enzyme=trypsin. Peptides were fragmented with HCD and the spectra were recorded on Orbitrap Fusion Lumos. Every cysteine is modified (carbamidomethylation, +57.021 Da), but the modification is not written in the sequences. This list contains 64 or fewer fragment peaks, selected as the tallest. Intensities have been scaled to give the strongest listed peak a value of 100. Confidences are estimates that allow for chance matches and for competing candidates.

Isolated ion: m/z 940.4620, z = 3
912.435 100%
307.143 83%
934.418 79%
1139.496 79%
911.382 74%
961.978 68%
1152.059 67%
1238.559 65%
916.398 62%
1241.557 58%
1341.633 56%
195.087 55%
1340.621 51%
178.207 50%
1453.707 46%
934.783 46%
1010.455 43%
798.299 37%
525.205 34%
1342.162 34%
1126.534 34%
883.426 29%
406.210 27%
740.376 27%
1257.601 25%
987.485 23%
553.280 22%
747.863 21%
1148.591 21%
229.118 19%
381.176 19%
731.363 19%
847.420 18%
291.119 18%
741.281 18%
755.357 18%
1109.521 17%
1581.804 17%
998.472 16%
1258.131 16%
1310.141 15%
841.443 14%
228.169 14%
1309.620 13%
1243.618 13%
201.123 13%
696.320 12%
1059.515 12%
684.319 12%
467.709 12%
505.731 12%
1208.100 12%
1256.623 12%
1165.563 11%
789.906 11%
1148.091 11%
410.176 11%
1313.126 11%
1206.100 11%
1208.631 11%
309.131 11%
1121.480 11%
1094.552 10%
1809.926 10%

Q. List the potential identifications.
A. HGNTDSEGIVEVKLVDQDKAMFVCK, probability 99%

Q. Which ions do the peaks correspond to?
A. 195.087 b2; 201.123 internal VE-CO; 228.169 internal VK; 229.118 internal VE; 291.119 b3-H2O; 307.143 y2; 309.131 b3; 406.210 y3; 410.176 b4; 505.731 b10²⁺; 525.205 b5; 553.280 y4; 684.319 y5; 731.363 b14-H2O²⁺; 740.376 b14²⁺; 741.281 b7; 755.357 y6; 789.906 b15²⁺; 798.299 b8; 847.420 b16²⁺; 911.382 b9; 934.783 parent-NH3³⁺; 998.472 y8; 1010.455 b10; 1059.515 b20-H2O²⁺; 1109.521 y9-NH3; 1121.480 b11-H2O; 1126.534 y9; 1139.496 b11; 1148.091 y20²⁺; 1148.591 y20²⁺ isotope; 1238.559 b12; 1241.557 y10; 1313.126 y23²⁺; 1340.621 y11; 1341.633 y24²⁺; 1453.707 y12; 1581.804 y13; 1809.926 y15

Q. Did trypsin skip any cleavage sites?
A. 2 missed, following K13 and K19.